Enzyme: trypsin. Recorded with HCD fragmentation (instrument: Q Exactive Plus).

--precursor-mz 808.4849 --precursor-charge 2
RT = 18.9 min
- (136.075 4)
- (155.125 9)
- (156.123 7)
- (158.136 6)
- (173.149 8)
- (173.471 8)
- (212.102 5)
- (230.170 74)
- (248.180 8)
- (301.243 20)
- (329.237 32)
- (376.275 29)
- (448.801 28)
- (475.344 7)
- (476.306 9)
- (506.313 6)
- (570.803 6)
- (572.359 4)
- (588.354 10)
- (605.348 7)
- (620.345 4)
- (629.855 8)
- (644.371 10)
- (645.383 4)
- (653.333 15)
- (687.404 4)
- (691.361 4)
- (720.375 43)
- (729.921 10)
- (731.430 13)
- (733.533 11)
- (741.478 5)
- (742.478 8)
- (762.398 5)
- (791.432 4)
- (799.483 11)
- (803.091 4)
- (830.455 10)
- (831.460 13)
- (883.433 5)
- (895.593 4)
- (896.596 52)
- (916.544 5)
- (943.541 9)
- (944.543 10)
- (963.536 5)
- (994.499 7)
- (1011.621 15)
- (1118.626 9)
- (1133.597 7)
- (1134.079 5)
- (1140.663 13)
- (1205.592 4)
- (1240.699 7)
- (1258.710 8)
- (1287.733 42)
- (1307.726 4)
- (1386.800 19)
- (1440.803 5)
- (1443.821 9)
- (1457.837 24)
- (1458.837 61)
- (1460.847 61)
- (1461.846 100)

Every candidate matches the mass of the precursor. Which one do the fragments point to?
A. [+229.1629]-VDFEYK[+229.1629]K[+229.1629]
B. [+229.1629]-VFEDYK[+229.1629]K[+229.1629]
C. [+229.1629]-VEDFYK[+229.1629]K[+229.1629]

Option B, [+229.1629]-VFEDYK[+229.1629]K[+229.1629].

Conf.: 0.99
Identified fragments:
m/z 136.075: imm. Y
m/z 230.170: whole tag
m/z 301.243: a1
m/z 329.237: b1
m/z 376.275: y1
m/z 476.306: b2
m/z 506.313: y4(2+)
m/z 605.348: b3
m/z 644.371: y6(2+)
m/z 720.375: b4
m/z 733.533: y2
m/z 799.483: precursor-H2O(2+)
m/z 883.433: b5
m/z 896.596: y3
m/z 1011.621: y4
m/z 1140.663: y5
m/z 1240.699: b6
m/z 1287.733: y6